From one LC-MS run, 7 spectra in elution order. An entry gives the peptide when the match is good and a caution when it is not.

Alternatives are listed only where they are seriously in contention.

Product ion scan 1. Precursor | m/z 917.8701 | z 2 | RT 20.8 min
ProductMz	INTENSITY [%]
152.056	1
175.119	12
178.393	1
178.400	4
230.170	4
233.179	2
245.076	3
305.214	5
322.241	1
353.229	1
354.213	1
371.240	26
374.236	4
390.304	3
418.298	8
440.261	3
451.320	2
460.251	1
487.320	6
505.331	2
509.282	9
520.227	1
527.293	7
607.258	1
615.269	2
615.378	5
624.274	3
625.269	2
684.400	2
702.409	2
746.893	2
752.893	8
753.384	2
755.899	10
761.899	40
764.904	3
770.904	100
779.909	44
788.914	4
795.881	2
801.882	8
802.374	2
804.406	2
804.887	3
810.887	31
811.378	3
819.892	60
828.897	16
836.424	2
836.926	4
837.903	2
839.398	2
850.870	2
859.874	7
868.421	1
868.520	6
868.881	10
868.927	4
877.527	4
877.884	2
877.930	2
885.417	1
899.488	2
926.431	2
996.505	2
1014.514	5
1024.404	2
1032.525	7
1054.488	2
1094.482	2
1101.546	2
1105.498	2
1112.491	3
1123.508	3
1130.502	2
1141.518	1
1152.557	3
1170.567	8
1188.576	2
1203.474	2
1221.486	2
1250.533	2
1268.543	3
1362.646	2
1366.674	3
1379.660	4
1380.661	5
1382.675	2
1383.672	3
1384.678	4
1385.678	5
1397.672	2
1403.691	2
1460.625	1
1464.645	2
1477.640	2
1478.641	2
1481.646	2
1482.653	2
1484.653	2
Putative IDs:
1. [TMTpro]-LS[Phospho]QSS[Phospho]QDSS[Phospho]PVR 0.45
2. [TMTpro]-LS[Phospho]QSSQDS[Phospho]S[Phospho]PVR 0.20
3. [TMTpro]-LSQS[Phospho]S[Phospho]QDSS[Phospho]PVR 0.05
4. something else 0.30
Annotated peaks, assuming the first:
175.12	y1
305.21	whole tag
353.23	y3-H2O
354.21	y3-NH3
371.24	y3
390.30	a1
418.30	b1
440.26	y4-H3PO4
487.32	b2-H3PO4
520.23	y4-H2O
527.29	y5-H3PO4
607.26	y5-H2O
615.38	b3-H3PO4
625.27	y5
702.41	b4-H3PO4
868.88	parent-H3PO4++
1024.40	y9-H3PO4
1112.49	b7-H3PO4

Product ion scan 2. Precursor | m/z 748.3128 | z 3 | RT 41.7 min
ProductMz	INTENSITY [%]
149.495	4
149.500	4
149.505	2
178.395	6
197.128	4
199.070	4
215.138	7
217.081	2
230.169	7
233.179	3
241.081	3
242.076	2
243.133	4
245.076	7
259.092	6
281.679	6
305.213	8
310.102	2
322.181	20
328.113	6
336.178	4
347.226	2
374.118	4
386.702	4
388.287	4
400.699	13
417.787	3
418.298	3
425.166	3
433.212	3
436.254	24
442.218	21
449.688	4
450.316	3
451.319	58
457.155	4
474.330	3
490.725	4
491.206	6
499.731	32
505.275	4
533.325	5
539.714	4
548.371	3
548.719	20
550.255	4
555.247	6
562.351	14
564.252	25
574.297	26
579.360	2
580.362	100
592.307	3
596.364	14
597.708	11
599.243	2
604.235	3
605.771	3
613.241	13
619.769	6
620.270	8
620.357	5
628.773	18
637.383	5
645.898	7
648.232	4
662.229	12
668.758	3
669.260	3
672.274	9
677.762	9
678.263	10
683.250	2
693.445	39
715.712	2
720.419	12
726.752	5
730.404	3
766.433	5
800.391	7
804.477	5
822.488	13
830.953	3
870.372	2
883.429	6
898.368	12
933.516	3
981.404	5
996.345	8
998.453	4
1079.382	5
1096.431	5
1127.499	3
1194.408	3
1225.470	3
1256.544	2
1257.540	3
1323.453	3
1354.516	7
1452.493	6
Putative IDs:
1. [TMTpro]-MS[Phospho]S[Phospho]PET[Phospho]DEEIEK[TMTpro] 0.95
Annotated peaks:
281.68	y2-H2O++
305.21	whole tag
347.23	y3++
374.12	int. DEE
436.25	b1
451.32	y1
505.28	b2-H3PO4
562.35	y2-H2O
580.36	y2
672.27	b3-H3PO4
693.45	y3
804.48	y4-H2O
822.49	y4
898.37	b5-H3PO4
933.52	y5-H2O
996.35	b5
1079.38	b6-H3PO4
1194.41	b7-H3PO4
1323.45	b8-H3PO4
1452.49	b9-H3PO4

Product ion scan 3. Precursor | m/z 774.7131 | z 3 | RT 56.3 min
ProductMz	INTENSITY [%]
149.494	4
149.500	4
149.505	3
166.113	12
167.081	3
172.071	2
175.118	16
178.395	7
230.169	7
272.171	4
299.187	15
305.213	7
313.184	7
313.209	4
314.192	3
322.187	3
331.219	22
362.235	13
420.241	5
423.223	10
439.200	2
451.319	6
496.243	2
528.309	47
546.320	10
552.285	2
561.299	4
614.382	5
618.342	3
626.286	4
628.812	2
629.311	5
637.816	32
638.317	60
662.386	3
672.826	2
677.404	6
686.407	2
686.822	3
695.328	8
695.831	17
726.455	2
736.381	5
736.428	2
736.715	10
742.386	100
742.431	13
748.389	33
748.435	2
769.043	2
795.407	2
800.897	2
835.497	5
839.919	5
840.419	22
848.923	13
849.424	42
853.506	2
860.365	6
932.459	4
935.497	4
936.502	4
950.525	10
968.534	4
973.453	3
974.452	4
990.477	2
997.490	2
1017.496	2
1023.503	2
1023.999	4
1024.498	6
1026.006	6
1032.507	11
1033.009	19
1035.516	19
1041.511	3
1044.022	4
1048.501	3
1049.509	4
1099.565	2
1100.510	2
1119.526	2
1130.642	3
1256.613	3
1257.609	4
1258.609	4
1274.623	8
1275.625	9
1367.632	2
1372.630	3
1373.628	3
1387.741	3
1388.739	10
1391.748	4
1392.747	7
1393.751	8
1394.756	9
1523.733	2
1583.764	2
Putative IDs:
1. [TMTpro]-GPS[Phospho]PPLN[Deamidated]GNILSC[Carbamidomethyl]SPDRR 0.90
Annotated peaks:
166.11	y2++
175.12	y1
305.21	whole tag
313.21	y2-H2O
314.19	y2-NH3
331.22	y2
362.24	b1
423.22	int. PPLN[Deamidated]
439.20	y7++
528.31	b3-H3PO4
552.29	y9++
626.29	b3
628.81	y11-H2O++
637.82	y11++
686.82	y12-NH3++
695.33	y12++
769.04	parent-NH3+++
835.50	b6-H3PO4
839.92	y15-H2O++
848.92	y15++
860.37	y7-NH3
950.53	b7-H3PO4
973.45	y8-NH3
974.45	y8-NH3 isotope
990.48	y8
1048.50	b7
1049.51	b7 isotope
1256.61	y11-H2O
1257.61	y11-H2O isotope
1258.61	y11-H2O 2nd isotope
1274.62	y11
1275.63	y11 isotope
1372.63	y12-NH3
1373.63	y12-NH3 isotope

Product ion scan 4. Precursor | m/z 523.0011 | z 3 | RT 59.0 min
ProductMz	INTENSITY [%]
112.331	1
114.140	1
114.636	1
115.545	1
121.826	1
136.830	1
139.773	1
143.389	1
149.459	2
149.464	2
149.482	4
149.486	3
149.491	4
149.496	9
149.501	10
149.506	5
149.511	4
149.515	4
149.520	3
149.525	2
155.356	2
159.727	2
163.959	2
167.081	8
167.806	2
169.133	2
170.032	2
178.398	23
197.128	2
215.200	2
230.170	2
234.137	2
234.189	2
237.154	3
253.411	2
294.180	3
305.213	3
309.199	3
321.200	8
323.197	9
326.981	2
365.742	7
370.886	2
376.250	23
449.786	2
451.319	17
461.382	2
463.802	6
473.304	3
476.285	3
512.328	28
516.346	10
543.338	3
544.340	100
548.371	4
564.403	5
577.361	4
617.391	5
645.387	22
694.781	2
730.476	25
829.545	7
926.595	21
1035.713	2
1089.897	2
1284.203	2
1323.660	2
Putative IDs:
1. [TMTpro]-APAPPVLS[Dehydrated]PK[TMTpro] 0.90
Annotated peaks:
167.08	int. S[Dehydrated]P
169.13	int. PV-CO
197.13	int. PV
294.18	int. PPV
305.21	whole tag
309.20	y3++
365.74	y4++
376.25	b1
451.32	y1
463.80	y6++
473.30	b2
476.29	int. PPVLS[Dehydrated]
512.33	y7++
516.35	a3
544.34	b3
548.37	y2
617.39	y3
730.48	y4
829.55	y5
926.60	y6

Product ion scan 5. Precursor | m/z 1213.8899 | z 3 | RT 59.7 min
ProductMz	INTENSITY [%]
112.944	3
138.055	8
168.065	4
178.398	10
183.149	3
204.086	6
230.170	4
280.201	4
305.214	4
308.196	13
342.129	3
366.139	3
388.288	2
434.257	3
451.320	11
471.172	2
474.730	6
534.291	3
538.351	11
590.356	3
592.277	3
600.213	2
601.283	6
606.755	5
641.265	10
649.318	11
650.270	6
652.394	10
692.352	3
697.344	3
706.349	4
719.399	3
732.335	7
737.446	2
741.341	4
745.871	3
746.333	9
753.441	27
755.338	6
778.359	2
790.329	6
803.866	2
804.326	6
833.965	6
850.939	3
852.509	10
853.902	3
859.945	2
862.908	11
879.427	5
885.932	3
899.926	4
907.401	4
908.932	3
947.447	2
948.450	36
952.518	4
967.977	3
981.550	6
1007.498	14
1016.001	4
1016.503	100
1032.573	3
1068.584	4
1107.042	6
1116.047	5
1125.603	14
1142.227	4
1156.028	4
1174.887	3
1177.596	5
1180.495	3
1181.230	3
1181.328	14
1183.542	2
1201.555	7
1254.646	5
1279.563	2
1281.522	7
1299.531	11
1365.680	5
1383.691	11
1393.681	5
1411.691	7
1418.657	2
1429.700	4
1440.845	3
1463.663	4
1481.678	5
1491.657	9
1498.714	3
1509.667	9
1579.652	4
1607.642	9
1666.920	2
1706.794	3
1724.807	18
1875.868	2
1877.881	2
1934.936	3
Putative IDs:
1. [TMTpro]-EREC[Carbamidomethyl]S[Phospho]PS[Phospho]SPLPPLPEDEEGSEVTNSK[TMTpro] as its M+1 isotope 0.70
2. [TMTpro]-EREC[Carbamidomethyl]S[Phospho]PSS[Phospho]PLPPLPEDEEGSEVTNSK[TMTpro] as its M+1 isotope 0.30
Annotated peaks, assuming the first:
305.21	whole tag
308.20	int. PLP
342.13	int. PED
434.26	b1
451.32	y1
471.17	int. PEDE
474.73	b5-H3PO4++
534.29	int. PPLPE
538.35	y2
590.36	b2
600.21	int. PEDEE
606.76	b7-H3PO4++
649.32	int. PPLPED
650.27	b8-H3PO4++
652.39	y3
692.35	y10++
719.40	b3
741.34	y11-NH3++
753.44	y4
755.34	b10-H3PO4++
803.87	b11-H3PO4++
804.33	b10++
852.51	y5
853.90	y13-H2O++
862.91	y13++
879.43	b4
908.93	b13-H3PO4++
948.45	b5-H3PO4
967.98	y15++
981.55	y6
1007.50	y16-H2O++
1016.50	y16++
1068.58	y7
1125.60	y8
1254.65	y9
1299.53	b8-H3PO4
1365.68	y10-H2O
1383.69	y10
1481.68	y11-NH3
1498.71	y11
1509.67	b10-H3PO4
1579.65	a10
1607.64	b10
1706.79	y13-H2O
1724.81	y13
1934.94	y15

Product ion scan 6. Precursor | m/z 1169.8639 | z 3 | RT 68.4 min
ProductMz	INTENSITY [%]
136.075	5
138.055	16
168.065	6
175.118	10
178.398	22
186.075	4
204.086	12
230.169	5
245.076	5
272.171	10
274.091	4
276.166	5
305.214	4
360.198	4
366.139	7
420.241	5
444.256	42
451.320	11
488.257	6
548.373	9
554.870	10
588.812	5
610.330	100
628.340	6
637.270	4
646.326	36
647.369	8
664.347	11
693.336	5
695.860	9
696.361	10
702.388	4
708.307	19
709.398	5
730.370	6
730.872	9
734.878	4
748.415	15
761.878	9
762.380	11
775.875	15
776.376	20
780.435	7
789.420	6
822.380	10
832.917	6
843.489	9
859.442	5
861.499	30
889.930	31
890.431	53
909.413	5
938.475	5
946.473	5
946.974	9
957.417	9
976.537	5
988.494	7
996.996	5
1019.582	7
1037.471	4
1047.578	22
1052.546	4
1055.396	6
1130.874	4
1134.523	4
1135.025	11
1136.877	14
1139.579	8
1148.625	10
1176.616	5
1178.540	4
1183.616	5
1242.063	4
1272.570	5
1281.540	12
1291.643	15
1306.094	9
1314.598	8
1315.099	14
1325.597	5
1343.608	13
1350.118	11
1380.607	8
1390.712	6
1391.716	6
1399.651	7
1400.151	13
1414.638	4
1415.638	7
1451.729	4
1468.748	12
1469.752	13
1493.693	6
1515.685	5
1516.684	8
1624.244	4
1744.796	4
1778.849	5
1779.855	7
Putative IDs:
1. [TMTpro]-SGEDESQEDVLMDEAPSNLS[Phospho]QASTLQANR as its M+2 isotope 0.60
2. [TMTpro]-SGEDESQEDVLMDEAPS[Phospho]NLSQASTLQANR as its M+2 isotope 0.25
3. something else 0.15
Annotated peaks, assuming the first:
175.12	y1
305.21	whole tag
360.20	y3
488.26	y4
693.34	b4
702.39	y6
734.88	y14-H3PO4++
789.42	y7
822.38	b5
909.41	b6
1037.47	b7
1281.54	b9
1380.61	b10
1415.64	y26-H3PO4++
1468.75	y14-H3PO4
1469.75	y14-H3PO4 isotope
1493.69	b11

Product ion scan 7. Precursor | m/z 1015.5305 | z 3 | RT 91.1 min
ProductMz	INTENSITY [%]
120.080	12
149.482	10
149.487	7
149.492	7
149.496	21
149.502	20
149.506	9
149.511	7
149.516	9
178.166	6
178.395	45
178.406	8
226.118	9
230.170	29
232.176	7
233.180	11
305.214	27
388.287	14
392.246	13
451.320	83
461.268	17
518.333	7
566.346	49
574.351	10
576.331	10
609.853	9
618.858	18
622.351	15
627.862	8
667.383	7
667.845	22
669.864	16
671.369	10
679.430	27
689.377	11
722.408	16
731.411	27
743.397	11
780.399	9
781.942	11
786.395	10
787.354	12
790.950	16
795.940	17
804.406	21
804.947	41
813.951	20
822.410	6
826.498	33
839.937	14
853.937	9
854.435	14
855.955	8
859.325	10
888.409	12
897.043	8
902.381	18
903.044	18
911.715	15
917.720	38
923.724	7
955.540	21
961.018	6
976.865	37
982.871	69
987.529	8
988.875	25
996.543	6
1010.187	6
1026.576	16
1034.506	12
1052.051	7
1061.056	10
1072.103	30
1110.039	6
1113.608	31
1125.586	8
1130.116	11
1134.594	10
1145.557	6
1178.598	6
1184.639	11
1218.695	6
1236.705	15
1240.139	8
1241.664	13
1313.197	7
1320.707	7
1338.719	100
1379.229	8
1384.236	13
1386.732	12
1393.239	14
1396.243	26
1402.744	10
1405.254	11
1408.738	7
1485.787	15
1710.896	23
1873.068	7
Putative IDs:
1. [TMTpro]-SS[Phospho]LDDK[TMTpro]PQFPGASAEFIDK[TMTpro] 0.90
2. [TMTpro]-S[Phospho]SLDDK[TMTpro]PQFPGASAEFIDK[TMTpro] 0.10
Annotated peaks, assuming the first:
120.08	immonium F
226.12	int. PQ
305.21	whole tag
392.25	b1
451.32	y1
461.27	b2-H3PO4
566.35	y2
574.35	b3-H3PO4
618.86	b6-H3PO4++
667.38	b7-H3PO4++
667.85	b6++
669.86	y10++
679.43	y3
689.38	b4-H3PO4
731.41	b8-H3PO4++
743.40	y11++
780.40	b8++
787.35	b4
804.41	b5-H3PO4
804.95	b9-H3PO4++
826.50	y4
853.94	b9++
854.44	b9++ isotope
855.96	y13++
902.38	b5
955.54	y5
961.02	b13-H3PO4++
982.87	parent-H3PO4+++
996.54	b14-H3PO4++
1026.58	y6
1061.06	b15-H3PO4++
1072.10	y14++
1110.04	b15++
1113.61	y7
1134.59	b16-H3PO4++
1184.64	y8
1236.71	b6-H3PO4
1241.66	y9
1320.71	y10-H2O
1338.72	y10
1485.79	y11
1710.90	y13

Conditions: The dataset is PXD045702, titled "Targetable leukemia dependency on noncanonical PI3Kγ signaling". The sample under study is from Homo sapiens. The study examines the dependency of acute leukemia cells on noncanonical PI3Kγ signaling, including PAK1 as a substrate, and the effects of the PI3Kγ inhibitor eganelisib. These runs are two injections of one TMTpro-18plex multiplexed phosphopeptide-enriched sample, so the conditions are mixed within each run. Sample details: extract: phosphopeptide enrichment (Fe-NTA). Protease for the digest: trypsin. Instrument: Orbitrap Fusion Lumos (fragmentation by HCD).